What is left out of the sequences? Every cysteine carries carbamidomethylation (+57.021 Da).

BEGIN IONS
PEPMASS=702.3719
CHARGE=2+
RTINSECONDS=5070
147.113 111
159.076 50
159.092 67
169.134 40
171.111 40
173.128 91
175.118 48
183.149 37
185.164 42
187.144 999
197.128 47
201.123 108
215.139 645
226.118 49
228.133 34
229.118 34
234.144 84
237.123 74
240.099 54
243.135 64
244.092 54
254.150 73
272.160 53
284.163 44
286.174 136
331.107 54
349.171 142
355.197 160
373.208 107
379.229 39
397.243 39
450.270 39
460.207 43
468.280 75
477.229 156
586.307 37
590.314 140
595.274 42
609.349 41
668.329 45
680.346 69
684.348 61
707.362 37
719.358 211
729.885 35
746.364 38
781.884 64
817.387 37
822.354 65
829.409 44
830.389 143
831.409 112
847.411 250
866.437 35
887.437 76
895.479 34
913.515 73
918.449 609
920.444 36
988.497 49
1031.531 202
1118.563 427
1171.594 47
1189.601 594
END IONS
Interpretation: TLASLAQELQDSK, high
Mods: none
Formula: C59H102N16O23
Calculated mass: 1402.7304 Da
Mass error: -0.8 ppm
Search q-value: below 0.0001
Measured neutral mass: 1402.729 Da
Order taken from the database: T1-L2
What each peak is: y1 (147.113) | y2 (234.144) | y3 (349.171) | y4 (477.229) | y5 (590.314) | y6 (719.358) | y7 (847.411) | y8 (918.449) | y9 (1031.531) | y10 (1118.563) | y11 (1189.601) | b2 (215.139) | b3 (286.174) | b4 (373.208) | y4-NH3 (460.207) | y7-H2O (829.409) | y7-NH3 (830.389) | y11-H2O (1171.594) | y11-H2O^2 (586.307) | b2-H2O (197.128) | b4-H2O (355.197) | b5-H2O (468.280) | a2 (187.144) | int(AS) (159.076) | int(SL-CO) (173.128) | int(SL) (201.123) | int(EL) (243.135) | int(QD) (244.092) | int(LAS-H2O) (254.150) | int(LAS) (272.160)

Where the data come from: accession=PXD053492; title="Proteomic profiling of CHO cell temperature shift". Taxon: Cricetulus griseus. Sample details: strain: CHO-K1 (monoclonal antibody producing); material: cells; medium: SFM-II; treatment: 37 °C (no shift). The protease used was trypsin. MS/MS on Orbitrap Eclipse, fragmentation by HCD.